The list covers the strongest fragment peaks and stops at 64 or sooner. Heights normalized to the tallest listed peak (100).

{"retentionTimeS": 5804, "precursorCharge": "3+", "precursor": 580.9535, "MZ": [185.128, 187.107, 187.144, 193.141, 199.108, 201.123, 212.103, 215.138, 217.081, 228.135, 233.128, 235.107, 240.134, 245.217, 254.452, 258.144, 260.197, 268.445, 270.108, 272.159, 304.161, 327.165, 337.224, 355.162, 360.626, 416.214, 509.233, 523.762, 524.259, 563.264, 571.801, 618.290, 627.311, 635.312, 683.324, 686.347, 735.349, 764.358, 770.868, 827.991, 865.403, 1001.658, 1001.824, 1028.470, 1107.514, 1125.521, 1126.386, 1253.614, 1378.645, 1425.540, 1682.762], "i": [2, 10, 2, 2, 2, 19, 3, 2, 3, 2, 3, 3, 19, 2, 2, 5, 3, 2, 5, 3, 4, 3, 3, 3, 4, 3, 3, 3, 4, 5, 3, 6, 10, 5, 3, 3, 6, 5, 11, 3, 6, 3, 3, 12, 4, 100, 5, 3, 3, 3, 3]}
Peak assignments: 304.161 [y2+ +ER], 635.312 [y4+ +W(+31.99)I], 764.358 [y5+ +E], 865.403 [y6+ +T], 1028.470 [y7+ +Y], 1125.521 [y8+ +P], 563.264 [y8++], 1253.614 [y9+ +K], 627.311 [y9++], 735.349 [y11++ +SE], 770.868 [y12++ +A], 201.123 [b2+ +SI], 272.159 [b3+ +A], 618.290 [y4-NH3+], 1107.514 [y8-H2O+], 683.324 [y10-NH3++], 185.128 [internal IA], 217.081 [internal SE], 240.134 [internal EK-H2O], 258.144 [internal EK], 416.214 [internal ASEK]
ID: SIASEKPYTEW(+31.99)IER (0.90)
Modified residues: dioxidation on W11
Error: +1.2 ppm
Intensity explained: 72%
Bonds covered: 9 of 13
Protein match: Glutamate synthase [NADPH] large chain (gltB, Q8KFC6)
Position in protein: 436-449
Observed mass: 1739.839 Da
Order not fixed by the main ion series: S1-I2, S4-E5, W11-I12, E13-R14

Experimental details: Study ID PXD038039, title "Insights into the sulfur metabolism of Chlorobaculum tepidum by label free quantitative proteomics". Species: Chlorobaculum tepidum TLS. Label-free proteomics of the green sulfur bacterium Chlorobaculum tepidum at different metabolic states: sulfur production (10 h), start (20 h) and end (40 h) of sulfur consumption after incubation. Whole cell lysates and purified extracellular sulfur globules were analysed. Sample details: material: whole cell lysate; time: 20 hours post incubation. Enzyme used for proteolysis: trypsin. Precursor fragmentation: HCD.